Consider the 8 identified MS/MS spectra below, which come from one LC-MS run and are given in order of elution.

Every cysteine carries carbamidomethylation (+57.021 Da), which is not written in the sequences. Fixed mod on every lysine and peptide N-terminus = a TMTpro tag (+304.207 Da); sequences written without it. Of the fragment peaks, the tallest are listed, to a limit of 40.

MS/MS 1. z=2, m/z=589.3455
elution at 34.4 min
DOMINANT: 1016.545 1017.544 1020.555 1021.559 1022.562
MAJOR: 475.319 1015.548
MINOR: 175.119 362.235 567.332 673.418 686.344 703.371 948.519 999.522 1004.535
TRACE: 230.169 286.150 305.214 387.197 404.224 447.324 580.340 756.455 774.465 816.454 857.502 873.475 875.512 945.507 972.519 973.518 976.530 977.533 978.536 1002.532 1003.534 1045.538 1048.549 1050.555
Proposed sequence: GLPTTTQR 99%
Peak labels: 175.12 [y1], 286.15 [y2-NH3], 305.21 [whole tag], 362.24 [b1], 387.20 [y3-NH3], 404.22 [y3], 447.32 [a2], 475.32 [b2], 580.34 [parent-H2O(2+)], 673.42 [b4], 686.34 [y6-NH3], 703.37 [y6], 756.46 [b5-H2O], 774.47 [b5], 816.45 [y7], 857.50 [b6-H2O], 875.51 [b6]

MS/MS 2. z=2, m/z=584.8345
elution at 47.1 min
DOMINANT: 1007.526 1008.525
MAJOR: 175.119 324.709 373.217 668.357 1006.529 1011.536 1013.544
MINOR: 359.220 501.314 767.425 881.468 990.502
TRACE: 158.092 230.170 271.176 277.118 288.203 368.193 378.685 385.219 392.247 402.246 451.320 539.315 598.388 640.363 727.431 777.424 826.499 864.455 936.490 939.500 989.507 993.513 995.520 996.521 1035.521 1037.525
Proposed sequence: SFEVNLR 99%
Peak labels: 158.09 [y1-NH3], 175.12 [y1], 271.18 [y2-NH3], 288.20 [y2], 385.22 [y3-NH3], 392.25 [b1], 402.25 [y3], 501.31 [y4], 539.32 [b2], 640.36 [a3], 668.36 [b3], 767.43 [b4], 777.42 [y6], 881.47 [b5]

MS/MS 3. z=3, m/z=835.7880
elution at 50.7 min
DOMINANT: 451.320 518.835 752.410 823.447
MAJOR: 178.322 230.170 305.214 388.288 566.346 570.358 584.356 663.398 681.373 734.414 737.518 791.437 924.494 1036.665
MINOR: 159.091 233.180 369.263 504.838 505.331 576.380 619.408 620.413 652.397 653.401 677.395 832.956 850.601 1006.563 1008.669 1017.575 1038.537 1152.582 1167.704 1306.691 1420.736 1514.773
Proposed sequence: KLGEMWNNTAADDK 99%
Peak labels: 159.09 [immonium W], 305.21 [whole tag], 369.26 [b1(2+)], 451.32 [y1], 518.84 [b4(2+)], 566.35 [y2], 584.36 [b5(2+)], 677.40 [b6(2+)], 681.37 [y3], 734.41 [b7(2+)], 737.52 [b1], 752.41 [y4], 791.44 [b8(2+)], 823.45 [y5], 832.96 [b9-H2O(2+)], 850.60 [b2], 924.49 [y6], 1008.67 [a4], 1036.67 [b4], 1038.54 [y7], 1152.58 [y8], 1167.70 [b5]

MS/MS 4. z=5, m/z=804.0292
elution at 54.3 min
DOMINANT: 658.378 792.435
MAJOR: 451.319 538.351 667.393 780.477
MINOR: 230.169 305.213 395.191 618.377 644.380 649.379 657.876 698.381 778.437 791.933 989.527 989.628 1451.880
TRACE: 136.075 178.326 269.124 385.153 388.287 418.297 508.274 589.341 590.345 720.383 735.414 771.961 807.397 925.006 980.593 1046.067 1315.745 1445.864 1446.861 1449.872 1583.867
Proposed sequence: TGQEYKPGNPPAEIGQNISSNSSASILESK 90%
Peak labels: 136.08 [immonium Y], 269.12 [internal PGN], 305.21 [whole tag], 395.19 [internal PPAE], 451.32 [y1], 508.27 [internal PPAEI], 538.35 [y2], 649.38 [y3-H2O], 658.38 [b6(2+)], 667.39 [y3], 720.38 [b4], 735.41 [b8(2+)], 780.48 [y4], 792.44 [b9(2+)], 925.01 [b12(2+)], 980.59 [y6], 989.53 [b13(2+)], 1046.07 [b14(2+)], 1315.75 [b6], 1583.87 [b9]

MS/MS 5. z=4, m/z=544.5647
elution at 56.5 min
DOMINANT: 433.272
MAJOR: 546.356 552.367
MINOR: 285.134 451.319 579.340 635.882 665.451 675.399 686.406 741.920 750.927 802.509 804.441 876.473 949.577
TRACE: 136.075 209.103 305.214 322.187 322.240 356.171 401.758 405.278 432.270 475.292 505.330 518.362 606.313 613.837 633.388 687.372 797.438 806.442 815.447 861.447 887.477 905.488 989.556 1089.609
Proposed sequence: QIEETLAHFHLTK 99%
Peak labels: 209.10 [internal AH], 285.13 [internal HF], 305.21 [whole tag], 322.19 [internal LAH], 356.17 [internal AHF], 401.76 [y4(2+)], 405.28 [a1], 433.27 [b1], 451.32 [y1], 475.29 [y5(2+)], 518.36 [a2], 546.36 [b2], 552.37 [y2], 579.34 [y7(2+)], 613.84 [b8(2+)], 635.88 [y8(2+)], 665.45 [y3], 675.40 [b3], 686.41 [y9(2+)], 687.37 [b9(2+)], 741.92 [y10-H2O(2+)], 750.93 [y10(2+)], 802.51 [y4], 804.44 [b4], 806.44 [y11-H2O(2+)], 815.45 [y11(2+)], 887.48 [b5-H2O], 905.49 [b5], 949.58 [y5], 1089.61 [b7]

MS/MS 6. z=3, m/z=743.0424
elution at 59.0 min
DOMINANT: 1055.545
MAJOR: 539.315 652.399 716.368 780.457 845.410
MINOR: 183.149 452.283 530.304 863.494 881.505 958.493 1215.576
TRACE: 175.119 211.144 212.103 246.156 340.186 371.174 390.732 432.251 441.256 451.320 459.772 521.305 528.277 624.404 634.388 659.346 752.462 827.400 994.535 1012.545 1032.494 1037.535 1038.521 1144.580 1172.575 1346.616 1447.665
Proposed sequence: FSIQTMCPIEGEGNIAR 99%
Peak labels: 175.12 [y1], 183.15 [internal PI-CO], 211.14 [internal PI], 246.16 [y2], 340.19 [internal PIE], 371.17 [internal CPI], 452.28 [b1], 521.31 [b2-H2O], 528.28 [y10(2+)], 530.30 [y5], 539.32 [b2], 624.40 [a3], 634.39 [b3-H2O], 652.40 [b3], 659.35 [y6], 716.37 [y7], 752.46 [a4], 780.46 [b4], 827.40 [y8-H2O], 845.41 [y8], 863.49 [b5-H2O], 881.51 [b5], 958.49 [y9], 994.54 [b6-H2O], 1012.55 [b6], 1037.54 [y10-H2O], 1038.52 [y10-NH3], 1055.55 [y10], 1144.58 [a7], 1172.58 [b7], 1215.58 [y11], 1346.62 [y12], 1447.67 [y13]

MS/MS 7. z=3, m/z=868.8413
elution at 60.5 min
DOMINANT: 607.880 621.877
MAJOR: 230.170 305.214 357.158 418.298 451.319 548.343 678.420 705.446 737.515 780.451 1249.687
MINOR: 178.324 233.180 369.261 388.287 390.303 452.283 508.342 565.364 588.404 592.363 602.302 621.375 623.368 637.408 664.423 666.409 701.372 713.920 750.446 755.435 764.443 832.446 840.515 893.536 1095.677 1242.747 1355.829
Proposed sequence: KPFNFLPMQINTNK 99%
Peak labels: 305.21 [whole tag], 357.16 [internal PMQ], 369.26 [b1(2+)], 451.32 [y1], 548.34 [b4(2+)], 565.36 [y2], 621.88 [b5(2+)], 666.41 [y3], 678.42 [b6(2+)], 737.52 [b1], 780.45 [y4], 893.54 [y5], 1095.68 [b4], 1242.75 [b5], 1249.69 [y8], 1355.83 [b6]

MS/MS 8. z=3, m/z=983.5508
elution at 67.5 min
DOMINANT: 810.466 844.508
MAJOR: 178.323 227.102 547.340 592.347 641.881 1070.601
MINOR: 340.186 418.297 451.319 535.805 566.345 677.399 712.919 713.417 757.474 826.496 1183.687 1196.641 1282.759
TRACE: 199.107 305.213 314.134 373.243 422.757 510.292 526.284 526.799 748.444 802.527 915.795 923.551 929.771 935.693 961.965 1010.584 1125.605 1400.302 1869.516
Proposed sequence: IEPLSPELVAAASAVADSLPFDK 99%
Peak labels: 199.11 [internal EP-CO], 227.10 [internal EP], 305.21 [whole tag], 314.13 [internal SPE], 340.19 [internal EPL], 418.30 [b1], 451.32 [y1], 510.29 [internal PELVA], 547.34 [b2], 566.35 [y2], 713.42 [y3], 757.47 [b4], 810.47 [y4], 826.50 [b5-H2O], 844.51 [b5], 923.55 [y5], 1010.58 [y6], 1070.60 [b7], 1125.61 [y7], 1183.69 [b8], 1196.64 [y8], 1282.76 [b9]

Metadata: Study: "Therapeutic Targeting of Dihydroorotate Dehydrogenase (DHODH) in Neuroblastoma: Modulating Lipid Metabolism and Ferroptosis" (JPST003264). The analysed material came from Homo sapiens. The study tests whether the multi-kinase inhibitor Regorafenib acts through DHODH inhibition in neuroblastoma. Proteomes of SK-N-BE(2)C cells treated with Regorafenib or DMSO were compared with DHODH shRNA knockdown and LacZ control cells, three biological replicates each. All samples were multiplexed in one TMTpro 18-plex set and fractionated. Conditions of this sample: strain: SK-N-BE(2)C; material: cells; medium: DMEM with 10% fetal bovine serum; mixed conditions: Regorafenib vs DMSO vehicle, DHODH shRNA knockdown vs LacZ control; fraction: fraction 7. Digestion protease: trypsin. Precursors were fragmented using HCD; instrument: Orbitrap Fusion Lumos.